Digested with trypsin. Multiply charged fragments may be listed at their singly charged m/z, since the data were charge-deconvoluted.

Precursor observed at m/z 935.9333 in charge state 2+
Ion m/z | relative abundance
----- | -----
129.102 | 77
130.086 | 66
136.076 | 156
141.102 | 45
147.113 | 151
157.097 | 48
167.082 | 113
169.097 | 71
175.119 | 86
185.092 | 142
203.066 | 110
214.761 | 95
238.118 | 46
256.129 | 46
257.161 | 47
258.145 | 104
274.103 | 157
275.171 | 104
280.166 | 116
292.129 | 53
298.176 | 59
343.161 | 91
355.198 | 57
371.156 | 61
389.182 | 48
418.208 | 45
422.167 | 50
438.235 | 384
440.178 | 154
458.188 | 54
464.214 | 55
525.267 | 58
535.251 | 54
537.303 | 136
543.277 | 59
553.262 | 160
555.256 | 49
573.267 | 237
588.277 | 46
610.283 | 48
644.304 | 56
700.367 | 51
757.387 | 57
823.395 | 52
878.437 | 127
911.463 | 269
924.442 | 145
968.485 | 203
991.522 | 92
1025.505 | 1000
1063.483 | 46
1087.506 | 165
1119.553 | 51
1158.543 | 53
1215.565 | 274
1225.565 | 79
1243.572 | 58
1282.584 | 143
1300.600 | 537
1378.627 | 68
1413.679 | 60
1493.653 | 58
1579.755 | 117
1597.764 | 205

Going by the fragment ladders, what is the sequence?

Precursor neutral mass is 1869.852 Da (m/z 935.9333, charge state 2+).

y ladder as read from the C-terminus, with water plus a proton (19.018) as the base:
y1 147.113: +128.095 = K
y2 275.171: +128.058 = Q
y3 438.235: +163.064 = Y
y4 537.303: +99.068 = V
y5 700.367: +163.064 = Y
y6 757.387: +57.020 = G
y8 911.463: +154.076 = maybe G + P; order not shown
y9 968.485: +57.022 = G
y10 1025.505: +57.020 = G
y? 1243.572: +218.067 = maybe A + M(+15.99), or M + S; order not shown
y? 1300.600: +57.028 = G
y? 1413.679: +113.079 = L/I
y? 1597.764: +184.085 = maybe P + S; order not shown
From the last y ion to the intact peptide (MH+): 273.10 = maybe C(+57.02) + L/I, or S + W; order not shown

Beginning at a proton (1.007), read the b ions from the N-terminus:
b2 203.066: +202.059 = maybe A + M, or D + S; order not shown
b3 274.103: +71.037 = A
b4 371.156: +97.053 = P
b5 458.188: +87.032 = S

From these steps alone: (202.059 Da)APSLG(218.067 Da)GG(154.076 Da)GYVYQK. L = Leu or Ile.

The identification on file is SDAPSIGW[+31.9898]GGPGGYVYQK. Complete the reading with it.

Gap 202.059 -> SD (202.059)
Gap 218.067 -> W[+31.9898] (218.069)
Gap 154.076 -> PG (154.074)
The peptide's calculated mass is 1869.853 Da.

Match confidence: probable
Assigned peaks: 147.113 y1+, 275.171 y2+, 438.235 y3+, 537.303 y4+, 700.367 y5+, 757.387 y6+, 911.463 y8+, 968.485 y9+, 1025.505 y10+, 1243.572 y11+, 1300.600 y12+, 1413.679 y13+, 1597.764 y15+, 203.066 b2+, 274.103 b3+, 371.156 b4+, 458.188 b5+, 129.102 y1-H2O+, 130.086 y1-NH3+, 257.161 y2-H2O+, 258.145 y2-NH3+, 1579.755 y15-H2O+, 440.178 b5-H2O+, 553.262 b6-H2O+, 610.283 b7-H2O+, 343.161 a4+, 141.102 int. AP-CO, 157.097 int. PS-CO, 167.082 int. PS-H2O, 169.097 int. AP, 185.092 int. PS, 238.118 int. APS-H2O, 256.129 int. APS, 280.166 int. PSI-H2O, 292.129 int. YQ, 298.176 int. PSI, 355.198 int. PSIG, 389.182 int. IGW[+31.9898], 573.267 int. PSIGW[+31.9898], 136.076 Imm-Y